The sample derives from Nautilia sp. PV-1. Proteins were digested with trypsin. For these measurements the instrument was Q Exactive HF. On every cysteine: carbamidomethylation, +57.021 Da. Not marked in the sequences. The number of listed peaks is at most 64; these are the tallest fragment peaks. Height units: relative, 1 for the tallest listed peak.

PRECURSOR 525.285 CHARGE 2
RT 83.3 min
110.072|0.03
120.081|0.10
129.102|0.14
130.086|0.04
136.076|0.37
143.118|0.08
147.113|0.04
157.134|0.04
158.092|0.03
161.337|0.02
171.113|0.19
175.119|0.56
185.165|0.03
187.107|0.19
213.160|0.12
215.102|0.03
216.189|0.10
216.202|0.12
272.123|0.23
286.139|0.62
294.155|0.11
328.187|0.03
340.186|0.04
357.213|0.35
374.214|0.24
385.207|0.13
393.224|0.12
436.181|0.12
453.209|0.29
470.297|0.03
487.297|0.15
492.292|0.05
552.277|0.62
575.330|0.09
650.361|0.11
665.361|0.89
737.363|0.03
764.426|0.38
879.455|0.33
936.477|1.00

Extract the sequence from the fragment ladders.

Precursor neutral mass is 1048.555 Da (m/z 525.285, charge state 2+).

y-ion ladder, read starting at the C-terminus, from H2O plus a proton (19.018):
y1 175.119: +156.101 = R
y3 453.209: +278.090 = a gap that may be D + Y, or F + M, or M + M(+15.99) (this step gives no order)
y4 552.277: +99.068 = V
y5 665.361: +113.084 = L/I
y6 764.426: +99.065 = V
y7 879.455: +115.029 = D
y8 936.477: +57.022 = G
Delta (MH+ - last y): 113.09 = L/I

We read the b series from the N-terminus, starting from a proton (1.007):
b2 171.113: +170.106 = a gap that may be A + V, or G + L/I (this step gives no order)
b3 286.139: +115.026 = D
b4 385.207: +99.068 = V

Sequence with mass gaps: LGDVLV[278.090 Da]R. L is written for L/I.

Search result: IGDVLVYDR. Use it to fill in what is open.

The gap of 278.090 is YD, calculated 278.090.
The peptide's calculated mass is 1048.555 Da.

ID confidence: 99%
Peak annotations: 136.076 imm. Y; 143.118 a2+; 158.092 y1-NH3+; 171.113 b2+; 175.119 y1+; 185.165 internal VL-CO; 187.107 internal DV-CO; 213.160 internal VL; 215.102 internal DV; 272.123 internal GDV; 286.139 b3+; 328.187 internal DVL; 357.213 a4+; 385.207 b4+; 436.181 y3-NH3+; 453.209 y3+; 552.277 y4+; 665.361 y5+; 764.426 y6+; 879.455 y7+; 936.477 y8+